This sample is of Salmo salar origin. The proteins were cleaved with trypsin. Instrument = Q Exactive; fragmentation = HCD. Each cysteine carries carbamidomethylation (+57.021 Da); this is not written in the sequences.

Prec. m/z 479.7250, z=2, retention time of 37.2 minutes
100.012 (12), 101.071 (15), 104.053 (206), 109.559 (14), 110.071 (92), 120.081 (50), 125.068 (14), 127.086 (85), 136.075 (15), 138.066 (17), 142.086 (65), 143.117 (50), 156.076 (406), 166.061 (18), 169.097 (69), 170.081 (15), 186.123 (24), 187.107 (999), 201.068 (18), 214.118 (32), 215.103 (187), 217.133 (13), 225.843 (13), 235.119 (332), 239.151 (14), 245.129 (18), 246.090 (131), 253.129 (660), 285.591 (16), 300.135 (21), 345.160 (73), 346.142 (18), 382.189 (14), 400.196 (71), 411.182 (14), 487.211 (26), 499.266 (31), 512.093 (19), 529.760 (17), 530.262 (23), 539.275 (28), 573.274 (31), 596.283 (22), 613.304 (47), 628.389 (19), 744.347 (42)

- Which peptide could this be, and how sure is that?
  DVMNVFPH
ID confidence: very high, 99%
Next best: none close

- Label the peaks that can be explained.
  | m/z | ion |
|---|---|
| 104.05 | M immonium |
| 110.07 | H immonium |
| 120.08 | F immonium |
| 138.07 | y1-H2O |
| 156.08 | y1 |
| 186.12 | int NV-CO |
| 187.11 | a2 |
| 214.12 | int NV |
| 215.10 | b2 |
| 217.13 | int FP-CO |
| 235.12 | y2-H2O |
| 245.13 | int FP |
| 246.09 | int MN |
| 253.13 | y2 |
| 345.16 | int VMN |
| 346.14 | b3 |
| 382.19 | y3-H2O |
| 400.20 | y3 |
| 499.27 | y4 |
| 596.28 | y5-NH3 |
| 613.30 | y5 |
| 744.35 | y6 |

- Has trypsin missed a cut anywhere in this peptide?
  None were missed.

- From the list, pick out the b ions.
  b2 and b3.